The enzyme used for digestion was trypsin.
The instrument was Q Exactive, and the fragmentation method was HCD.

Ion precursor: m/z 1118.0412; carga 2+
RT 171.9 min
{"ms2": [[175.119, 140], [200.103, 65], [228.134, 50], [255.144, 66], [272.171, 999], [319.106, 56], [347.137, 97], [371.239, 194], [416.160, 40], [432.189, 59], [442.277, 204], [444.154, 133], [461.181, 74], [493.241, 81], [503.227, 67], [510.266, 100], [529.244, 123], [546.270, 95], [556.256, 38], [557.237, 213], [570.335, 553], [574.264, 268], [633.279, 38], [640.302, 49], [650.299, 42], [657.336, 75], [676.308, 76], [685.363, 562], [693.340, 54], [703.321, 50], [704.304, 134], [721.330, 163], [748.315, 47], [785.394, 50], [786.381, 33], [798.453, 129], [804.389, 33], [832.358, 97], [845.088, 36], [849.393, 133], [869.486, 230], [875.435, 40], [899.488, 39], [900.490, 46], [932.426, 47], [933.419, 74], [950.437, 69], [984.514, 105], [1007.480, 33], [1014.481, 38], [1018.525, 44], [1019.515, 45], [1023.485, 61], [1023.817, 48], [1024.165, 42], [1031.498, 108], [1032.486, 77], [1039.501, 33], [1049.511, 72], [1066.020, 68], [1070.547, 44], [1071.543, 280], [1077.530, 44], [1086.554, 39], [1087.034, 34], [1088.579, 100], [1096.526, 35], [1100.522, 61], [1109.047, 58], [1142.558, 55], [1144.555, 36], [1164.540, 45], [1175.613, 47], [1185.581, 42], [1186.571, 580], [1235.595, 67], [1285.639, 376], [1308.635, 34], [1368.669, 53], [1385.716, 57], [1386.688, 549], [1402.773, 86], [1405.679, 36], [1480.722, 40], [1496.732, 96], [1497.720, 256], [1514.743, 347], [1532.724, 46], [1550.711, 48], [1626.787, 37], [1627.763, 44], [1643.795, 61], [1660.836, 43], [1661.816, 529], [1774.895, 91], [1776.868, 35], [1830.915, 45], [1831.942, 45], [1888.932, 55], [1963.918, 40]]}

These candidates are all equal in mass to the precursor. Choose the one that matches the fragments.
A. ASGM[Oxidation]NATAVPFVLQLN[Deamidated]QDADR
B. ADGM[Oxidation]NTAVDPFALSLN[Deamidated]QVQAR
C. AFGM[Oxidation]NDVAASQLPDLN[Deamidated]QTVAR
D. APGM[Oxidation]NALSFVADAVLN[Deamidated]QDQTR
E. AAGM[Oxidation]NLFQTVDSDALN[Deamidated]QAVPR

(E)
Series b and y, matched ions: 1 for A, 1 for B, 1 for C, 2 for D and 28 for E.

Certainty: 98%
Peak identities:
175.119  y1
200.103  b3
228.134  int. NL
255.144  y2-17
272.171  y2
319.106  int. GM[Oxidation]N
347.137  b4
371.239  y3
432.189  int. GM[Oxidation]NL
442.277  y4
444.154  b5-17
461.181  b5
510.266  b6-64
546.270  a6
556.256  b6-18
557.237  b6-17
570.335  y5
574.264  b6
657.336  b7-64
685.363  y6
693.340  a7
703.321  b7-18
704.304  b7-17
721.330  b7
785.394  b8-64
798.453  y7
832.358  b8-17
849.393  b8
869.486  y8
932.426  b9-18
933.419  b9-17
950.437  b9
984.514  y9
1031.498  b10-18
1032.486  b10-17
1049.511  b10
1071.543  y10
1164.540  b11
1186.571  y11
1285.639  y12
1368.669  y13-18
1386.688  y13
1496.732  y14-18
1497.720  y14-17
1514.743  y14
1550.711  b15
1643.795  y15-18
1661.816  y15
1774.895  y16
1888.932  y17
1963.918  b19